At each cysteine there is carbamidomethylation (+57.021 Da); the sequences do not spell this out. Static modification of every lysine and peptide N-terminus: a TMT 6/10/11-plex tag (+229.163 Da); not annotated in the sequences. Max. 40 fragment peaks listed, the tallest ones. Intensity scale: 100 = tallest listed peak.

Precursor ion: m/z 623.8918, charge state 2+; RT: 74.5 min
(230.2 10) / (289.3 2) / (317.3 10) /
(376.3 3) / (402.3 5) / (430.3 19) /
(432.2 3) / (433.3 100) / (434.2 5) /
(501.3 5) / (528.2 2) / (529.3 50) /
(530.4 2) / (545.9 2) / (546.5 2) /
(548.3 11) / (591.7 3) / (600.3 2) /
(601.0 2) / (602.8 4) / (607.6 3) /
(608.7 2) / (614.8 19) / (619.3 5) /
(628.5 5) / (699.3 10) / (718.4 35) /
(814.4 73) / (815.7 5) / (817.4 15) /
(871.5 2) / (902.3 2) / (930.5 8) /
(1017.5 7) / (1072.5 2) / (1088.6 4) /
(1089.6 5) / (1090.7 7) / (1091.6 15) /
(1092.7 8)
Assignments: 317.3 -> b1; 376.3 -> y1; 402.3 -> a2; 430.3 -> b2; 433.3 -> y2; 434.2 -> y2 M+1; 501.3 -> a3; 529.3 -> b3; 548.3 -> y3; 614.8 -> precursor-H2O^2+; 619.3 -> y4; 628.5 -> b4; 699.3 -> b5; 718.4 -> y5; 814.4 -> b6; 817.4 -> y6; 871.5 -> b7; 930.5 -> y7
Candidate: SLVVADGK
Conf.: 0.99
PTMs: only the fixed ones
Elemental formula: C50[13C]8H101N11[15N]2O16
Cleavages seen: 7 of 7
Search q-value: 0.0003
Protein: dihydropyrimidine dehydrogenase (NADP(+)) (PAPYR_7651, A0ABQ8UI72)
Residues: 382-389
Precursor neutral mass: 1245.769 Da

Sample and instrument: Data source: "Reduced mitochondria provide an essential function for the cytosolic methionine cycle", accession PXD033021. The sample analysed here came from Paratrimastix pyriformis. Sample conditions: material: cells; tmt channels: differential centrifugation subcellular fractions (LOPIT). For digestion, trypsin was used. The measurements used Orbitrap Fusion as the mass spectrometer and CID for fragmentation. Fragments were measured at unit resolution, so match them within 0.5 m/z.